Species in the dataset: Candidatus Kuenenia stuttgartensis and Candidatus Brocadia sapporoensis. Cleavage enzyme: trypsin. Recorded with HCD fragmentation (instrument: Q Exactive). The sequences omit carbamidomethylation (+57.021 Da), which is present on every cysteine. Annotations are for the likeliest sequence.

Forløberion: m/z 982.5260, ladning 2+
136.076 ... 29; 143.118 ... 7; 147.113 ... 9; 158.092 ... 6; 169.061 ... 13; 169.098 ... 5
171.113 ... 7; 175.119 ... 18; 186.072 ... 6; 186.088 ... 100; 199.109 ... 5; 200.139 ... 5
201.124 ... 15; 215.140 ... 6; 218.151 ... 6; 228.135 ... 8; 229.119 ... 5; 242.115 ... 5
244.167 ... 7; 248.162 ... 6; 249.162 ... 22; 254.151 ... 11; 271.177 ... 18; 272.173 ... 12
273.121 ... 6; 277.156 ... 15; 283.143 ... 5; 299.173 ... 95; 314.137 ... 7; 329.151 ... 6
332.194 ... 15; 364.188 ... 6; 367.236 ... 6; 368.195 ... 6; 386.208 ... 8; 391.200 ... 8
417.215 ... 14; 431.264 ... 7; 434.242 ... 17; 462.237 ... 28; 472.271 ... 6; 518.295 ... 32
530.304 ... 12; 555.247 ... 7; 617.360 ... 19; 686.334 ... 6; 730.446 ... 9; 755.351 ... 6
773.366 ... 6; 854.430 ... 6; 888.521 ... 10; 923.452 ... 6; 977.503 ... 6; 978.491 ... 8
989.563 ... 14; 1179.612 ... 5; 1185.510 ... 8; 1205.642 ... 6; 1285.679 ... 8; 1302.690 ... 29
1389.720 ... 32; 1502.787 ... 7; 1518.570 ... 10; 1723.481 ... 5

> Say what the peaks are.
136.076: imm(Y)
147.113: y1
158.092: a2
169.061: b2-NH3
171.113: int. PT-CO
186.088: b2
199.109: int. PT
200.139: y2-H2O
201.124: y2-NH3
215.140: int. TI
218.151: y2
228.135: int. NI
249.162: int. IY-CO
271.177: a3
277.156: int. IY
299.173: b3
314.137: int. PTD
332.194: y3
364.188: int. YIS
391.200: int. NIY
431.264: y4
434.242: a4
462.237: b4
518.295: y5
617.360: y6
730.446: y7
888.521: y9
989.563: y10
1205.642: y12
1285.679: y13-NH3
1302.690: y13
1389.720: y14

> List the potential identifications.
ANIYISPTDTGTIVSVNAK (99%)

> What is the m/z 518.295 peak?
The signal at m/z 518.295 corresponds to y5, namely the last 5 residues (SVNAK), charge 1+.

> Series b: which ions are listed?
b2, b3 and b4.